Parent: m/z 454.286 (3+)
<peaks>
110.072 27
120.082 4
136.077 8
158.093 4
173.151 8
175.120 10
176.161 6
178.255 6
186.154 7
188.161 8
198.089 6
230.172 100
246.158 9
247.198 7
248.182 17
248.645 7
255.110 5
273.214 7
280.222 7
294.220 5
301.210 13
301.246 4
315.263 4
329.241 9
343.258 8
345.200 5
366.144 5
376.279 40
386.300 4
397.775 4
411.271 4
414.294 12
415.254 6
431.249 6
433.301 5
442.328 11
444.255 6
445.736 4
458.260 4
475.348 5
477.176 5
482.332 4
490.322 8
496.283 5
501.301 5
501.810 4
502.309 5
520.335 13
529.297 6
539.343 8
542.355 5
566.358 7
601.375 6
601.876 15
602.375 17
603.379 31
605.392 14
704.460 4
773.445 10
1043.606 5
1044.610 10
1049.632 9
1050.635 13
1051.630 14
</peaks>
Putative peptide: (tmt)-VIYVHSGK(tmt) (high)
Elemental formula: C58[13C]8H107N13[15N]2O15 | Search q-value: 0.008 | From protein: Transcriptional regulator, Crp/Fnr family (Dhaf_2618, B8FVD5) | Protein positions: 48-55 | Taxon: Desulfitobacterium hafniense
Ions assigned: imm H = 110.072; imm Y = 136.077; whole tag = 230.172; a(1) = 301.246; b(1) = 329.241; y(1) = 376.279; y(2) = 433.301; b(2) = 442.328; y(3) = 520.335; b(3) = 605.392; b(4) = 704.460

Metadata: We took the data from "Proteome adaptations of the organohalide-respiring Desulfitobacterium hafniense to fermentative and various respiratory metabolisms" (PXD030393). Sample origin: Desulfitobacterium hafniense DCB-2. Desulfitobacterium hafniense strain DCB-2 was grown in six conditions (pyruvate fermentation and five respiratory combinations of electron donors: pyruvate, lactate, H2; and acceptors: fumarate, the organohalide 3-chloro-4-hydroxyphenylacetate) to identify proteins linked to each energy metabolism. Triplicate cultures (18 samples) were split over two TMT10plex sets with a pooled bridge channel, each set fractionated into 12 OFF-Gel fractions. Experimental condition: strain: DCB-2; material: cells; extract: OFF-Gel peptide fraction; fraction: 12. The digestion used trypsin. The instrument was Orbitrap Fusion Lumos, and the fragmentation method was HCD.